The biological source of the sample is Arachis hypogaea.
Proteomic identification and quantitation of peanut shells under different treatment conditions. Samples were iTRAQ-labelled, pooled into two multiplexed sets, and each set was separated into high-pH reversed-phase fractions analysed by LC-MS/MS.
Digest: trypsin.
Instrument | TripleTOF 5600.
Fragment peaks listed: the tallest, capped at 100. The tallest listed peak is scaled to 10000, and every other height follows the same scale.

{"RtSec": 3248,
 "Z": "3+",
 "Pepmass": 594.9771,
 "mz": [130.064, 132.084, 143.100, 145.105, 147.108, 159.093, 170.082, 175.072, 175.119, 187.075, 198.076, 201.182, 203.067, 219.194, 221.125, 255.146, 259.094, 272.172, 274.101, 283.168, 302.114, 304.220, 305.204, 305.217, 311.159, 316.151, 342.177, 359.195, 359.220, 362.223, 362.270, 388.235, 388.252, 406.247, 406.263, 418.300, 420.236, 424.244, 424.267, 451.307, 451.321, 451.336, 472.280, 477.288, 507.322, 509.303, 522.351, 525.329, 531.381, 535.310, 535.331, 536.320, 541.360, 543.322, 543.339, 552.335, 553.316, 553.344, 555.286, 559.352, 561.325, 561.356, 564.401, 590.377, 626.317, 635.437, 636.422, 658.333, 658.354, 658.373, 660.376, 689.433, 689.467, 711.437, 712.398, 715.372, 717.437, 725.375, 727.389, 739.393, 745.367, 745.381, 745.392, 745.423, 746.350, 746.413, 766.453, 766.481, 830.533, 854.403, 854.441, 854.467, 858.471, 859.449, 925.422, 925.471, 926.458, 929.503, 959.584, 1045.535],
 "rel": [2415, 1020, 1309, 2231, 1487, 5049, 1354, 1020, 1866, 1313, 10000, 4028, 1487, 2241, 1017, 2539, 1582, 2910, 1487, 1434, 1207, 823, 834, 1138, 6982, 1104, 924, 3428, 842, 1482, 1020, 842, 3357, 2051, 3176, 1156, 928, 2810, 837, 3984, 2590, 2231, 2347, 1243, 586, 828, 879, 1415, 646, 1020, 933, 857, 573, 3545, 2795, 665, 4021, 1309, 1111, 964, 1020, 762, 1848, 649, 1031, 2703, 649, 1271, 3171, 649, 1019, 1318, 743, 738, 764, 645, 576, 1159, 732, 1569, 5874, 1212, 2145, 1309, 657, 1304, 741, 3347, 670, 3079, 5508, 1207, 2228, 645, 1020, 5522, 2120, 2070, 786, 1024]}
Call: [iTRAQ8plex]-TFWDALSDAISPR
How sure: almost certain, 99%
PTMs: an iTRAQ 8-plex tag on the N-terminus
Calculated monoisotopic mass: 1781.9255 Da
Share of listed intensity explained: 27%
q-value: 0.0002
Neutral mass: 1781.909 Da
Residues whose order the peaks leave open: F2-W3, I10-S11
Labelled peaks:
175.119	y1
272.172	y2
472.280	y4
543.322	y5
658.354	y6
745.381	y7
858.471	y8
929.503	y9
406.263	b1
739.393	b3
854.441	b4
925.471	b5
255.146	y2-NH3
342.177	y3-NH3
535.310	b2-H2O
525.329	a2
274.101	int SDA
316.151	int LSD
159.093	immonium W